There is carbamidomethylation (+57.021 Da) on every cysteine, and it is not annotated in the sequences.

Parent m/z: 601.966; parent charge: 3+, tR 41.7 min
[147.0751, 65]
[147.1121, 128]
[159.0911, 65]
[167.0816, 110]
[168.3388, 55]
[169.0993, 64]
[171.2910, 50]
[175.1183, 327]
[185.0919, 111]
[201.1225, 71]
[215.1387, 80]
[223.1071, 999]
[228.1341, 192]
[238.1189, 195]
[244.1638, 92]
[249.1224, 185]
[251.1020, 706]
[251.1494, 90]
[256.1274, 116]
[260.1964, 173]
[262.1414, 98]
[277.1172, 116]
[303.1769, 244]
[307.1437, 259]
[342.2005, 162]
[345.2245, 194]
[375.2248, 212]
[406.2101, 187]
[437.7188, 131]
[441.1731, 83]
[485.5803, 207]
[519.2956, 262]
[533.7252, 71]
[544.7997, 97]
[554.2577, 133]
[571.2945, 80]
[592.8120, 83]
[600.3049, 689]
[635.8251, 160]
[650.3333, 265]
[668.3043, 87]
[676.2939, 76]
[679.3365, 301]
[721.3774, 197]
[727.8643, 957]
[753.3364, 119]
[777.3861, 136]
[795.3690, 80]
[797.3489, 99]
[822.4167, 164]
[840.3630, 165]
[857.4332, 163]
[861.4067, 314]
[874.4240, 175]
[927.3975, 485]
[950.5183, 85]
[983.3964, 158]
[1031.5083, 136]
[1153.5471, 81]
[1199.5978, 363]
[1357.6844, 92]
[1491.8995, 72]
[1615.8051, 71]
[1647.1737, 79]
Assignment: SYVPSAPAGLGKEEDAGR (confidence 99%)
Mods: none | Chemical formula: C77H122N22O28 | Calculated mass: 1802.8799 Da | Share of listed intensity explained: 51% | Bonds covered: 10 of 17 | Source protein: GRAM domain-containing protein 4 (GRAMD4, Q6IC98) | Location: 421-438
Peak assignments:
167.0816: internal-PS-H2O
175.1183: y1+
185.0919: internal-PS
223.1071: a2+
228.1341: internal-GLG
238.1189: internal-PSA-H2O
251.1020: b2+
256.1274: internal-PSA
303.1769: y3+
485.5803: y15+++
600.3049: y12++
635.8251: y13++
676.2939: y6+
679.3365: y14++
727.8643: y15++
861.4067: y8+
1031.5083: y10+
1199.5978: y12+

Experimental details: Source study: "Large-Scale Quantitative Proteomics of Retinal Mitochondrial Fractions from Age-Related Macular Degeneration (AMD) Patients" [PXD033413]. This sample is of Homo sapiens origin. Sample conditions: material: retinal pigment epithelium, organelle-enriched fraction; clinical group: early AMD (Minnesota Grading System stage 2). Proteins were digested with trypsin. Instrument of acquisition: Orbitrap Fusion Lumos.